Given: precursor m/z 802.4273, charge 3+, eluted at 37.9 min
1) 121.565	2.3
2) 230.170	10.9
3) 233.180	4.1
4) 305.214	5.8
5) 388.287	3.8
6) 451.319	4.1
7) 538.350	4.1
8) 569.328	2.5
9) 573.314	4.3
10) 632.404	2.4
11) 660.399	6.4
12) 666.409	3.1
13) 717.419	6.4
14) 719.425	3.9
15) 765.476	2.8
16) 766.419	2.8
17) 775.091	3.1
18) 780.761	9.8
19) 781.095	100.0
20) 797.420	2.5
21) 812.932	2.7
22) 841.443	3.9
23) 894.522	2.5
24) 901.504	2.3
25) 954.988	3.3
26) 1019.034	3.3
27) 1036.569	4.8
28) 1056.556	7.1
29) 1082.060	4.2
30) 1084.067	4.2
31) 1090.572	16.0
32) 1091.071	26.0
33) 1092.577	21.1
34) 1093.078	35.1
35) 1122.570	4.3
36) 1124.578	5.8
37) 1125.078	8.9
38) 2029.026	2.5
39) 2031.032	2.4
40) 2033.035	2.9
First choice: [Acetyl]-ANK[TMTpro]GPSYGM[Oxidation]SREVQSK[TMTpro], probability 0.90
Error: -2.7 ppm
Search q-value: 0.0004
Neutral mass: 2404.260 Da
Order not shown by the fragments: A1-K3, P5-S6, Y7-M9, S10-R11
Labelled peaks:
- y1 +K[TMTpro], 451.32
- y2 +S, 538.35
- y3 +Q, 666.41
- y4 +V, 765.48
- y5 +E, 894.52
- y7²⁺ +SR, 569.33
- b3 +[Acetyl]-ANK[TMTpro], 660.40
- b4 +G, 717.42
- b6 +PS, 901.50
- a3, 632.40
- precursor-CH4SO³⁺, 781.10
- tag ion, 305.21

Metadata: The sample comes from Homo sapiens. Protease for the digest: trypsin. MS/MS on Orbitrap Exploris 480, fragmentation by HCD.